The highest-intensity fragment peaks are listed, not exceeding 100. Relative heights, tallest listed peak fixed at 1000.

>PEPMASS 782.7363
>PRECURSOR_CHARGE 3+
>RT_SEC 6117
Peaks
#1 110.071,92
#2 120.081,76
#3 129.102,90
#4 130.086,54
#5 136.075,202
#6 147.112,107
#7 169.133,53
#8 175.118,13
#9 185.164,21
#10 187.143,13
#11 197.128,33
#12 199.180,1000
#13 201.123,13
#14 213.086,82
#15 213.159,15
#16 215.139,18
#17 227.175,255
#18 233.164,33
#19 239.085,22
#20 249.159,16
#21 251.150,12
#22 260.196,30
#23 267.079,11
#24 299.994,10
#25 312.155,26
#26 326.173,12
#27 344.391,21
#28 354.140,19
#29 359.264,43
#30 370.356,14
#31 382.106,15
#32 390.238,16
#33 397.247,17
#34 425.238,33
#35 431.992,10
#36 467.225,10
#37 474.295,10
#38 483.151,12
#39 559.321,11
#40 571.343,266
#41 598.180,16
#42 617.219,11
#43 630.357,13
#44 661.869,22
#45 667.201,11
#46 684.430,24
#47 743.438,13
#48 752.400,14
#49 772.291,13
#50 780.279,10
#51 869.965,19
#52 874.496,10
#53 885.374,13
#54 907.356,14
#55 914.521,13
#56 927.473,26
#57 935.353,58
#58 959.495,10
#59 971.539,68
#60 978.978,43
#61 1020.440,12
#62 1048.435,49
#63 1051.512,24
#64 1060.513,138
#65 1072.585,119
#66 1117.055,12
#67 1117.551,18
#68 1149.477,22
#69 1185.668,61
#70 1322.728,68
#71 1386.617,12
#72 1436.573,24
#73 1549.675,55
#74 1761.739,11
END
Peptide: IIYCDTDSIHLTGTEIPDVIK
Probability correct: 0.99
PTMs: none; Formula: C104H168N24O35S; Theoretical neutral mass: 2345.1825 Da; Error: +2.0 ppm; Explained intensity: 82%; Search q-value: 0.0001; Precursor neutral mass: 2345.187 Da; Residues the ladder does not order: T6-I9, T14-E15
Annotation:
- 110.071: Imm-H
- 129.102: y1-H2O
- 130.086: y1-NH3
- 136.075: Imm-Y
- 147.112: y1
- 185.164: int. VI-CO
- 187.143: int. LT-CO
- 197.128: int. LT-H2O
- 199.180: a2
- 201.123: int. SI
- 213.086: int. PD
- 213.159: int. VI
- 215.139: int. LT
- 227.175: b2
- 239.085: int. YC-CO
- 251.150: int. IH
- 260.196: y2
- 267.079: int. YC
- 312.155: int. PDV
- 326.173: int. IPD
- 359.264: y3
- 382.106: int. YCD
- 390.238: b3
- 425.238: int. IPDV
- 474.295: y4
- 483.151: int. YCDT
- 571.343: y5
- 661.869: y12^2
- 684.430: y6
- 869.965: y16^2
- 914.521: y8
- 927.473: y17^2
- 971.539: y9
- 978.978: y18^2
- 1051.512: y19-H2O^2
- 1060.513: y19^2
- 1072.585: y10
- 1117.055: y20^2
- 1117.551: y20^2 isotope
- 1185.668: y11
- 1322.728: y12

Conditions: Sample details: material: cell-free expression reaction (PURE system); time: 16 h at 37 °C; extract: tryptic digest. The sample was digested using trypsin. The mass spectrometer was Q Exactive.